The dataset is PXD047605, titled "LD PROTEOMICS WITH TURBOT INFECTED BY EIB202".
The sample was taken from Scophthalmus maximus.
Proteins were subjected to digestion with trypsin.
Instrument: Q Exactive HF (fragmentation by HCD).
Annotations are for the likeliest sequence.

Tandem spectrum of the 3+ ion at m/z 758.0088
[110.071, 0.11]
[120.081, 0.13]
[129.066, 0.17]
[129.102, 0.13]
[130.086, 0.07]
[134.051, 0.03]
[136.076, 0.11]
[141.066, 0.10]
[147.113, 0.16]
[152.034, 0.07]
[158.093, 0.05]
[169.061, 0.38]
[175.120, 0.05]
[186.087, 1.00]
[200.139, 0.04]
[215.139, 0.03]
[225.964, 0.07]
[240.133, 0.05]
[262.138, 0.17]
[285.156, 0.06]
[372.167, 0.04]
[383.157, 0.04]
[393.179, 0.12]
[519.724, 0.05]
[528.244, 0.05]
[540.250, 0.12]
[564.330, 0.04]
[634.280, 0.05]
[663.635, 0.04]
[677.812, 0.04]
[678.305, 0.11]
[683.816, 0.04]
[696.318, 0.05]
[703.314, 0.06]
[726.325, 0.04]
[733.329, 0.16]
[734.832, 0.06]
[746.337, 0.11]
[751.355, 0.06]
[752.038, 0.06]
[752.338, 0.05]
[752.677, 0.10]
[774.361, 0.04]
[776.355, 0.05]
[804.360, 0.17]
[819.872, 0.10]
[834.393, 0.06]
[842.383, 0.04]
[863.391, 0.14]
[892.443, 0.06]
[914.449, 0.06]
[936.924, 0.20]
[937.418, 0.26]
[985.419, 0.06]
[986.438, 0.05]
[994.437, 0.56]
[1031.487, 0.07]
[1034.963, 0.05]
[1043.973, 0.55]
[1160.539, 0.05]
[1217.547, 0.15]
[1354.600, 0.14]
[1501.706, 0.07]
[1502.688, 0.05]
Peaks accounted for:
mz,ion
147.113,y1 +K
262.138,y2 +D
393.179,y3 +M
540.250,y4 +F
703.314,y5 +Y
804.360,y6 +T
1031.487,y8 +NL
1160.539,y9 +E
1217.547,y10 +G
1354.600,y11 +H
677.812,y11^2
1501.706,y12 +F
751.355,y12^2
819.872,y13^2 +H
863.391,y14^2 +S
936.924,y15^2 +F
994.437,y16^2 +D
1043.973,y17^2 +V
696.318,y17^3
186.087,b2 +GQ
285.156,b3 +V
634.280,b6 +DFS
528.244,b9^2 +HFH
678.305,b12^2 +GEN
734.832,b13^2 +L
129.102,y1-18
130.086,y1-17
985.419,y16-18^2
1034.963,y17-18^2
169.061,b2-17
383.157,b4-17
519.724,b9-17^2
726.325,b13-17^2
776.355,b14-18^2
158.093,a2
752.338,precursor-17^3
215.139,LT internal
372.167,FSH internal
110.071,imm(H)
120.081,imm(F)
136.076,imm(Y)
752.677,precursor-17^3 iso1
937.418,y15^2 iso1
Sequences that fit:
#1 GQVDFSHFHGENLTYFMDK, probability 0.99
Modified residues: none
Molecular formula: C103H142N26O31S
Monoisotopic mass: 2271.0055 Da
Error: -0.4 ppm
Matched intensity: 81%
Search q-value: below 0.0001
Precursor neutral mass: 2271.005 Da
Order taken from the database: G1-Q2